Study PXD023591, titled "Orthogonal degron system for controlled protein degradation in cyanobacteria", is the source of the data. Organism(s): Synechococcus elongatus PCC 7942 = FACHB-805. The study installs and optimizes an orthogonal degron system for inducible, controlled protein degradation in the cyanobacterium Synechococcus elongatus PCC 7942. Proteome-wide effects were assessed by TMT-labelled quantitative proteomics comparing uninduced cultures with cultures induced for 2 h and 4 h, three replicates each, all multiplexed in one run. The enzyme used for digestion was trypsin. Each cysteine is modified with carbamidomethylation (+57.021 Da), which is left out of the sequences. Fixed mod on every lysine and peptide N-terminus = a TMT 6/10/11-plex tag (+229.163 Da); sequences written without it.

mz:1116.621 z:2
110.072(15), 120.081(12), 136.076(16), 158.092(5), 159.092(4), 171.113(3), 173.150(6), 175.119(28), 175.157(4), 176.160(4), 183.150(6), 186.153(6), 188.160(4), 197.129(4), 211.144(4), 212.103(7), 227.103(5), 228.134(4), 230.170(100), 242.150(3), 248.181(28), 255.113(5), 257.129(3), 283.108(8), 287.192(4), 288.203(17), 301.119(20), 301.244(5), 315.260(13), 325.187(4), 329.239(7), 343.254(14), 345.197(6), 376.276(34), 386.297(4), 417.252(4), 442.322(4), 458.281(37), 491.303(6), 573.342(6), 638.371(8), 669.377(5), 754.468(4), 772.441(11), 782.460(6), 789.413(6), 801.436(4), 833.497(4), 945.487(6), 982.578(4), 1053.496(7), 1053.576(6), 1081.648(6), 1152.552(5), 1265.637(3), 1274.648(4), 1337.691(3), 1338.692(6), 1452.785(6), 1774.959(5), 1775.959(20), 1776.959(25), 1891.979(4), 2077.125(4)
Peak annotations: imm(F) (120.081); y1-17 (158.092); y1 (175.119); cleaved tag (230.170); y2 (288.203); a1 (315.260); int PNL (325.187); b1 (343.254); b2 (458.281); b4 (669.377); a5 (754.468); b5 (782.460); y17^2 (945.487); y12 (1337.691); y16 (1774.959)
Proposed peptide: IDPNLITQSGMGELFVIR [high]
Mods: only the fixed ones; Chemical formula: C97[13C]4H167N24[15N]O29S; Monoisotopic mass: 2231.2187 Da; Explained intensity: 41%; Cleavages seen: 7 of 17; Observed mass: 2231.227 Da